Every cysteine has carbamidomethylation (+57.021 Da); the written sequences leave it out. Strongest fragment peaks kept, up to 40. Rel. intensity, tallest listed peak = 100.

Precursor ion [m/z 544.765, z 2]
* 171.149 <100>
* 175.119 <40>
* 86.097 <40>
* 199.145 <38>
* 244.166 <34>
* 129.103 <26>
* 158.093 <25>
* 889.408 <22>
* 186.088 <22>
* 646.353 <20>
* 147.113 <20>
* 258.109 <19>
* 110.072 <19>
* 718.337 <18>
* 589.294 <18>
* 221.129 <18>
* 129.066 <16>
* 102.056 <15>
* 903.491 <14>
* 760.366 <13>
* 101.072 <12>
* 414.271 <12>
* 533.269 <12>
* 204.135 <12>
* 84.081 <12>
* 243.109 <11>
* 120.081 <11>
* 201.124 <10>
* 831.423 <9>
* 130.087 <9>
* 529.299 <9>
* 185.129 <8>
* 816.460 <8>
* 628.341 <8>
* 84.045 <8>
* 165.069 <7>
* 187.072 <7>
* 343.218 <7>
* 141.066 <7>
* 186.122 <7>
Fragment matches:
imm(E-18): 84.045
imm(L/I): 86.097
a2: 101.072
imm(E): 102.056
b2: 129.066
y1-17: 158.093
y1: 175.119
b3: 258.109
y5: 589.294
y6: 718.337
y7: 831.423
Candidate sequences:
1. AGELEAEVDR (confident)
PTMs: none
Formula: C44H73N13O19
Calculated monoisotopic mass: 1087.5146 Da
Bonds covered: 5 of 9

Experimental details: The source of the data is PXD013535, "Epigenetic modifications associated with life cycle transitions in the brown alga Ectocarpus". Species of origin: Ectocarpus siliculosus. Sample details: strain: Ec32; material: histones from isolated nuclei; extract: acid-extracted histones, SDS-PAGE gel band, protease digest. For digestion, trypsin was used. Mass spectrometer Q Exactive HF-X, fragmentation HCD.